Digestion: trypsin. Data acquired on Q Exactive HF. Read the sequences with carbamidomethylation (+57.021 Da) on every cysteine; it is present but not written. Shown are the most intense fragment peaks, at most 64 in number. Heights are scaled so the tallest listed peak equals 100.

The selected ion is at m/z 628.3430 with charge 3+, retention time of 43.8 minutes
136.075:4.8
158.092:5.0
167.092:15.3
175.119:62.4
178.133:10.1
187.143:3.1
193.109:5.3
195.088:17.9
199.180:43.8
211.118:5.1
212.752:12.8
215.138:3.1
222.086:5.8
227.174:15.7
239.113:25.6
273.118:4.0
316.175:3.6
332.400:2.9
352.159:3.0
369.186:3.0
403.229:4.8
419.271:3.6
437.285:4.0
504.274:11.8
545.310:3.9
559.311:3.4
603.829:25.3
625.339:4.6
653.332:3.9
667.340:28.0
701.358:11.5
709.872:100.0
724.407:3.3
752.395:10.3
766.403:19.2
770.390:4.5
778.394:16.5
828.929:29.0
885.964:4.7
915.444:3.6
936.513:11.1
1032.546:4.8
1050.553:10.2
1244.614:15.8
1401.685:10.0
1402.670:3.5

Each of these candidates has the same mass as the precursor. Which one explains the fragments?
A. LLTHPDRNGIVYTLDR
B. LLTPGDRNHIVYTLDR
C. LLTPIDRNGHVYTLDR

Choice A, LLTHPDRNGIVYTLDR.

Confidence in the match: very high
Explained peaks: 175.119 = y1 +R, 403.229 = y3 +LD, 504.274 = y4 +T, 667.340 = y5 +Y, 766.403 = y6 +V, 936.513 = y8 +GI, 1050.553 = y9 +N, 603.829 = y10^2 +R, 709.872 = y12^2 +PD, 778.394 = y13^2 +H, 828.929 = y14^2 +T, 227.174 = b2 +LL, 559.311 = b10^2, 158.092 = y1-NH3, 273.118 = y2-NH3, 1032.546 = y9-H2O, 701.358 = y12-NH3^2, 199.180 = a2, 187.143 = internal LT-CO, 211.118 = internal TH-CO, 215.138 = internal LT, 239.113 = internal TH, 369.186 = internal PDR, 653.332 = internal PDRNGI, 136.075 = immonium Y